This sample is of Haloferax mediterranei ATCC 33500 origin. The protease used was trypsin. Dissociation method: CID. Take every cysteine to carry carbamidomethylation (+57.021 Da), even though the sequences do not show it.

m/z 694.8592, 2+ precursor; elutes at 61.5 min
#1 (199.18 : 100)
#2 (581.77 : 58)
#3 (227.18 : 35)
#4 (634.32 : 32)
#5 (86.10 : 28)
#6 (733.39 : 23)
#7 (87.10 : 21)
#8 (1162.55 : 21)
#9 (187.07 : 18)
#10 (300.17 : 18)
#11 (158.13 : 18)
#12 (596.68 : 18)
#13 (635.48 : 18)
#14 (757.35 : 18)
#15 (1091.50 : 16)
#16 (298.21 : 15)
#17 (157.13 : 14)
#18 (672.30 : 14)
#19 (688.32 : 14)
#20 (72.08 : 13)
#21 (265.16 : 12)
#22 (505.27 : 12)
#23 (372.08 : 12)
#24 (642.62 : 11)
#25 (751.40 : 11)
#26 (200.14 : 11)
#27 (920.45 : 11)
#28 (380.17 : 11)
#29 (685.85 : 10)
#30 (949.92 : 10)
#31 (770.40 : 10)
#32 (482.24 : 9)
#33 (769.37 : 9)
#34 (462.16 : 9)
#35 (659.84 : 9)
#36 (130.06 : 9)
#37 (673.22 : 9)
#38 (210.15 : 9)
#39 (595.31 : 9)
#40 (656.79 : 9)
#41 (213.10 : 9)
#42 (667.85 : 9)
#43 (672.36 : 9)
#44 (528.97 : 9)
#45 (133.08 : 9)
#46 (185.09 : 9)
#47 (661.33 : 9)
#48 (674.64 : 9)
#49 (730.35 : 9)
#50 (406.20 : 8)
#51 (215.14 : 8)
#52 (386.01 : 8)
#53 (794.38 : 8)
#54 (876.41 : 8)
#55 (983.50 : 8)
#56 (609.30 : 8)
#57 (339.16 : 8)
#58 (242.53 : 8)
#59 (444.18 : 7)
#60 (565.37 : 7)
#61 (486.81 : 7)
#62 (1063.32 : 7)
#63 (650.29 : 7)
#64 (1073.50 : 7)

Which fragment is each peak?
406.20 is y4; 505.27 is y5 +V; 634.32 is y6 +E; 733.39 is y7 +V; 1091.50 is y10 +N(deam)GW; 1162.55 is y11 +A; 581.77 is y11^2+; 227.18 is b2 +IL; 298.21 is b3 +A; 1073.50 is y10-H2O; 199.18 is a2; 685.85 is p-H2O^2+; 72.08 is immonium V; 86.10 is immonium L/I

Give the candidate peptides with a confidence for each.
ILAN(deam)GWVEVSSGR
P(correct): 85%
Alternative assignments: other (confidence 15%)

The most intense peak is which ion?
Peak at m/z 199.18, assigned a2: the first 2 residues (IL), charge 1+, minus CO.

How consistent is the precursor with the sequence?
The calculated m/z equals 694.8621; accordingly, the error equals -4.1 ppm.